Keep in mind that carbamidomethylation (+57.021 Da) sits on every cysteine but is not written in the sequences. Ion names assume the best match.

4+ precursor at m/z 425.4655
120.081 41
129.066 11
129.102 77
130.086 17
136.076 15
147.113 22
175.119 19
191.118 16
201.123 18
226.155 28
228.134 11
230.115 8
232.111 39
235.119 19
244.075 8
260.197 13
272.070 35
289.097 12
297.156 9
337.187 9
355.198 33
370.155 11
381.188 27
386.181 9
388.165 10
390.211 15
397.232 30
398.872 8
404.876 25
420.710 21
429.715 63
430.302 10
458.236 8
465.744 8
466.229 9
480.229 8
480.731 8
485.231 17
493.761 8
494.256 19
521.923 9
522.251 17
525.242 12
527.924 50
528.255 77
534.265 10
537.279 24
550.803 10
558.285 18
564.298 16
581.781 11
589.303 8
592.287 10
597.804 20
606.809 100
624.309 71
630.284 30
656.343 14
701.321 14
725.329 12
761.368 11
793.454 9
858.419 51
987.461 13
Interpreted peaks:
- y1 +R, 175.119
- y3 +QS, 390.211
- y4 +F, 537.279
- y5 +S, 624.309
- y6 +H, 761.368
- y6^2, 381.188
- y7 +P, 858.419
- y7^2, 429.715
- y8 +E, 987.461
- y9^2 +K, 558.285
- y10^2 +P, 606.809
- y10^3, 404.876
- y11^2 +V, 656.343
- b2 +VQ, 228.134
- b3 +C, 388.165
- y7-H2O^2, 420.710
- y8-H2O^2, 485.231
- y10-H2O^2, 597.804
- b3-H2O, 370.155
- internal-PK, 226.155
- internal-PH, 235.119
- internal-QC, 289.097
- internal-PKE-H2O, 337.187
- internal-PKE, 355.198
- imm F, 120.081
Candidates:
1) VQCVPKEPHSFQSR, 99%
PTMs: only the fixed ones | Calculated monoisotopic mass: 1697.8308 Da | Precursor mass error: +1.2 ppm | Intensity explained: 49% | Bonds covered: 11 of 13 | Precursor neutral mass: 1697.833 Da

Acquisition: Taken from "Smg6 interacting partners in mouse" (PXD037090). Sampled organism(s): Mus musculus. Conditions of this sample: material: chromatoid body from testis; genotype: Smg6 germ-cell conditional knockout (Ngn3-Cre); extract: DDX4 immunoprecipitation (chromatoid body isolation). Digestion of the proteins employed trypsin. Data were collected with HCD fragmentation on LTQ Orbitrap Elite.